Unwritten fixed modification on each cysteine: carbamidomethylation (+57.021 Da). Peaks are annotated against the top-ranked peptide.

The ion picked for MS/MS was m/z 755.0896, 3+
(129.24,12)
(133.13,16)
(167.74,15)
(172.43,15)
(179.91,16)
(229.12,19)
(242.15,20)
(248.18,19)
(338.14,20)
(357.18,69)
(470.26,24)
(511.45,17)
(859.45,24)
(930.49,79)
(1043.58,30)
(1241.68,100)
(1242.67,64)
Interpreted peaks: [(229.12, "b2"), (242.15, "int LQ"), (357.18, "b3"), (470.26, "b4"), (859.45, "y7"), (930.49, "y8"), (1043.58, "y9"), (1241.68, "y11")]
Hits:
- DLQLIQTPIPTIADDEVLLR: 90%
Modifications: none; Chemical formula: C101H171N25O33; Precursor error: -0.1 ppm; Share of listed intensity explained: 65%; Bond coverage: 7 of 19

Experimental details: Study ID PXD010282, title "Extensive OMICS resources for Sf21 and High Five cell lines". The study's record names Spodoptera frugiperda and Trichoplusia ni. Protease for the digest: trypsin. These are deconvoluted peaks, so an ion of higher charge, the precursor included, can appear at its 1+ m/z.